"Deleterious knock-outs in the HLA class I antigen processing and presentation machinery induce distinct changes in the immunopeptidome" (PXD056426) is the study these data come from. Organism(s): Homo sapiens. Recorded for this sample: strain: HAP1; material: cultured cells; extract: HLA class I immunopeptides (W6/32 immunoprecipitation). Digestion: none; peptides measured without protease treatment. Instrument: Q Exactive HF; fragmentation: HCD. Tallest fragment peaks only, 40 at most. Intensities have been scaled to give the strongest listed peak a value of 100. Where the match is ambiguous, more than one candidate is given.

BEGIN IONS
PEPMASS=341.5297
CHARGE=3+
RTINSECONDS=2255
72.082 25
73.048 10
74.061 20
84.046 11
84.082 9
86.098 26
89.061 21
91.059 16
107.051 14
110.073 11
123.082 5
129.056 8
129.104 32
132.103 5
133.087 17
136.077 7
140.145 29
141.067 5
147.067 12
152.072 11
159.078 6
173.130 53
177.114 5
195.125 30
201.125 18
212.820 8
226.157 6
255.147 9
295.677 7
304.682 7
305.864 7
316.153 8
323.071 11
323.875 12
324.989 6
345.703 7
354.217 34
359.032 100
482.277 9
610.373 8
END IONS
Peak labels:
  173.130 a2
  354.217 y6 2+
  86.098 imm(L/I)
  72.082 imm(V)
  74.061 a1
  201.125 b2
  110.073 imm(H)
  482.277 y4
  255.147 y2
  84.082 imm(K-NH3)
  316.153 b3
  610.373 y5
  345.703 y6-NH3 2+
Best candidate: TVDPKLNHV
Assignment confidence: 0.99
Modifications: none
Monoisotopic mass: 1021.5556 Da
Share of listed intensity explained: 37%
Bond coverage: 5 of 8
Protein match: Serine/arginine-rich splicing factor 11 (SRSF11, Q05519)
Protein positions: 193-201
Species: Homo sapiens
Precursor neutral mass: 1021.567 Da
Order taken from the database: T1-V2, L6-N7, H8-V9